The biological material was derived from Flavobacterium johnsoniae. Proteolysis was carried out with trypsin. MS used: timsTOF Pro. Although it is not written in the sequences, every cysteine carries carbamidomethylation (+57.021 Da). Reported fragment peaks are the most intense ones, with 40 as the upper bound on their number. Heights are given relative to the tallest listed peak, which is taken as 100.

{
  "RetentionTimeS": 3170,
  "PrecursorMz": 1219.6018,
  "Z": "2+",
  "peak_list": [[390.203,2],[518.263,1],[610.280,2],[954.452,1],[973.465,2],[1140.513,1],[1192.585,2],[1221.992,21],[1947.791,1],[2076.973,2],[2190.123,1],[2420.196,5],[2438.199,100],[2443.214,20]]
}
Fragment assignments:
| m/z | ion |
|---|---|
| 390.203 | y3 |
| 610.280 | y5 |
| 973.465 | y8 |
| 2076.973 | y19 |
| 2190.123 | y20 |
| 954.452 | b9 |
| 1140.513 | b11 |
| 2438.199 | prec |
Likeliest peptide: FTLN(+0.98)STTSTGEIVISYLGYENK (0.80) / other (0.20)
Observed mass: 2437.189 Da